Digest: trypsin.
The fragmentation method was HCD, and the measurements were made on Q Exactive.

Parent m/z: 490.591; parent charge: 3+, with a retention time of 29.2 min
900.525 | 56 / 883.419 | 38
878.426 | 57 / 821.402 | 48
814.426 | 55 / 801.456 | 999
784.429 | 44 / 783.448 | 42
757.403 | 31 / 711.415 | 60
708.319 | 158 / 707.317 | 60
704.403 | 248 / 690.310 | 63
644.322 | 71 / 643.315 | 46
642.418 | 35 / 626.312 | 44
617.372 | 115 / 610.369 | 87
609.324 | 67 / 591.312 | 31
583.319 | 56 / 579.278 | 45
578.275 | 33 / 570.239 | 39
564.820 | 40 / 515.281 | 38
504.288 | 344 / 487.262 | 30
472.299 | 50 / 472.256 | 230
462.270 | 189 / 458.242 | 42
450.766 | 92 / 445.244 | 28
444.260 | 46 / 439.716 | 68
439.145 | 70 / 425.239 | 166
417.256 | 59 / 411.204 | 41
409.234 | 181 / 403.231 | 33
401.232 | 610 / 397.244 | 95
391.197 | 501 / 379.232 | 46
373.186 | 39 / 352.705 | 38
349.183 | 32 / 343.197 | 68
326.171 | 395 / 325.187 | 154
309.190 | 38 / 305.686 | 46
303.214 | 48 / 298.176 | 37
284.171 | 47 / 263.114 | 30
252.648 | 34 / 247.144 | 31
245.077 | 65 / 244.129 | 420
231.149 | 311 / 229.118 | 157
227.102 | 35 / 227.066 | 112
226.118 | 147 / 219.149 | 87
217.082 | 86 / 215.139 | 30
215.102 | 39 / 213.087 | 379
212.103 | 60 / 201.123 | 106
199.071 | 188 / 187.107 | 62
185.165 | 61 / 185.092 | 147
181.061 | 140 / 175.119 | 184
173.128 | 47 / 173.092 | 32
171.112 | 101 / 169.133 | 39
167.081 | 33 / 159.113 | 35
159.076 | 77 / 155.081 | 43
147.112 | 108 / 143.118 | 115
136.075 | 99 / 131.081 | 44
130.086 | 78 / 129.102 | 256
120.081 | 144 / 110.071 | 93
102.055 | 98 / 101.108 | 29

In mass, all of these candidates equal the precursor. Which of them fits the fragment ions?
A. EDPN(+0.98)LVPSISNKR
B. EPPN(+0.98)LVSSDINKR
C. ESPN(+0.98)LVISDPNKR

A (EDPN(+0.98)LVPSISNKR).

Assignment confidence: 98%
Peak labels: 801.456: y7 | 401.232: y7²⁺ | 326.171: int PN(+0.98)L | 504.288: y4 | 704.403: y6 | 175.119: y1 | 409.234: y11³⁺ | 425.239: int PN(+0.98)LV | 617.372: y5 | 227.066: b2-H2O | 102.055: a1 | 397.244: int LVPS | 450.766: y8²⁺ | 217.082: a2 | 439.145: b4-H2O | 609.324: int PN(+0.98)LVPS | 245.077: b2 | 417.256: y3 | 900.525: y8 | 303.214: y2 | 784.429: y7-NH3 | 783.448: y7-H2O | 564.820: y10²⁺ | 570.239: b5 | 352.705: y6²⁺ | 309.190: y5²⁺ | 298.176: int PSI | 252.648: y4²⁺ | 487.262: y4-NH3 | 101.108: imm(K)